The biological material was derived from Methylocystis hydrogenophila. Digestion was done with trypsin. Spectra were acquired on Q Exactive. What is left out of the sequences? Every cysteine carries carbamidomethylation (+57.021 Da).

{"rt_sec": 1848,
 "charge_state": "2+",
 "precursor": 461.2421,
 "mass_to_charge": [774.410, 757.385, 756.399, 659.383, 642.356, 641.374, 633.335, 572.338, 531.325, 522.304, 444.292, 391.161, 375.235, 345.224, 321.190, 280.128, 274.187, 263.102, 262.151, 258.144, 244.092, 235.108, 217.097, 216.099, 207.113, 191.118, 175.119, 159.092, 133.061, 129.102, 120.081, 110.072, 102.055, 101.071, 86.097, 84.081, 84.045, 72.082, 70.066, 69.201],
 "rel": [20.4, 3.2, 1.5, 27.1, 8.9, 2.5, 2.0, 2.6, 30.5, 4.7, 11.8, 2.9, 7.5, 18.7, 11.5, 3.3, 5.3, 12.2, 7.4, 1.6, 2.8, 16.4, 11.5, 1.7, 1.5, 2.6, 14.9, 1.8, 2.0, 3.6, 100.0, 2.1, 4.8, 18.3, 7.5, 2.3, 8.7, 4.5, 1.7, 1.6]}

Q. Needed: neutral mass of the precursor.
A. 920.470 Da, found by subtracting 1.00728 from the m/z and multiplying the difference by 2.

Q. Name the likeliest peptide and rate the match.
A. FDQSVAVR (confidence 99%)

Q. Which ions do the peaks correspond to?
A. 72.08 (Imm-V), 84.05 (Imm-Q-NH3), 101.07 (Imm-Q), 120.08 (Imm-F), 175.12 (y1+), 216.10 (internal-QS), 235.11 (a2+), 244.09 (internal-DQ), 258.14 (internal-SVA), 263.10 (b2+), 274.19 (y2+), 321.19 (y6-H2O++), 345.22 (y3+), 391.16 (b3+), 444.29 (y4+), 531.33 (y5+), 641.37 (y6-H2O+), 642.36 (y6-NH3+), 659.38 (y6+), 756.40 (y7-H2O+), 757.39 (y7-NH3+), 774.41 (y7+)

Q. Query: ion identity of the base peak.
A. m/z 120.081 represents Imm-F, namely the immonium ion of phenylalanine.

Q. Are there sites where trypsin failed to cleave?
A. The peptide contains none.

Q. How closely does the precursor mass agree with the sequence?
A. The mass error is -2.1 ppm, as the calculated m/z is 461.2431.